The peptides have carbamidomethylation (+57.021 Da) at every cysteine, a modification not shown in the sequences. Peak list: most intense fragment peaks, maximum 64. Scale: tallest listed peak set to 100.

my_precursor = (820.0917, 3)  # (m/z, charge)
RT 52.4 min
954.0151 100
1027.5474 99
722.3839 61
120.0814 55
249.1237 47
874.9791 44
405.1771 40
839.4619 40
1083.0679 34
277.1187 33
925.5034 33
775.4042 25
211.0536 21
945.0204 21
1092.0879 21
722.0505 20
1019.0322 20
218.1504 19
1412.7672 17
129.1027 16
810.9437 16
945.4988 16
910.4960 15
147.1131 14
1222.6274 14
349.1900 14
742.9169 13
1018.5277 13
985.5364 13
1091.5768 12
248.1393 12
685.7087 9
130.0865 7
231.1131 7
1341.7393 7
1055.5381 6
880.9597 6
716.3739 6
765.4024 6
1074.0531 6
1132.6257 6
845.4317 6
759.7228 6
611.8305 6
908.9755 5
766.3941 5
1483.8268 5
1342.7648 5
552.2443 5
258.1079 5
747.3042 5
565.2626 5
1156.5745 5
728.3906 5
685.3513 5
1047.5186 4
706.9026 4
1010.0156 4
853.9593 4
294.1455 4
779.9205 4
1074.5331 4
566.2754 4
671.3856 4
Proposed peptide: FEQFGTAGHAASIRPIPLSEMAK (near certain)
Chemical formula: C110H172N30O32S; Calculated monoisotopic mass: 2457.2475 Da; Mass error: +2.4 ppm; Intensity explained: 73%; Bonds covered: 16 of 22; Neutral mass: 2457.253 Da; Order taken from the database: F1-E2, S12-R14, P15-I16, P17-L18, S19-E20
Annotated peaks:
954.0151 y19++
1027.5474 y20++
120.0814 imm. F
249.1237 a2
874.9791 y17++
405.1771 b3
839.4619 y16++
1083.0679 y21-NH3++
277.1187 b2
925.5034 y18++
775.4042 y7
945.0204 y19-H2O++
1092.0879 y21++ isotope
1019.0322 y20-NH3++
218.1504 y2
129.1027 y1-H2O
810.9437 y15++
945.4988 y19-NH3++
147.1131 y1
349.1900 y3
1018.5277 y20-H2O++
985.5364 y9
1091.5768 y21++
130.0865 y1-NH3
1341.7393 y12
1055.5381 b20++
1483.8268 y14
552.2443 b4
258.1079 int EQ
565.2626 y5
1156.5745 b22++
706.9026 y13++
671.3856 y12++

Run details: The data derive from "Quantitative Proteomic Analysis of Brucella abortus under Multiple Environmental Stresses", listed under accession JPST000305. Species of origin: Brucella abortus. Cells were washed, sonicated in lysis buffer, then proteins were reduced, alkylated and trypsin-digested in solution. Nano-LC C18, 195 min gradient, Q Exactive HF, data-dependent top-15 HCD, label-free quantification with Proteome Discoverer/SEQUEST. Sample details: strain: 104-M; material: cells. Enzymatic digestion was performed using trypsin.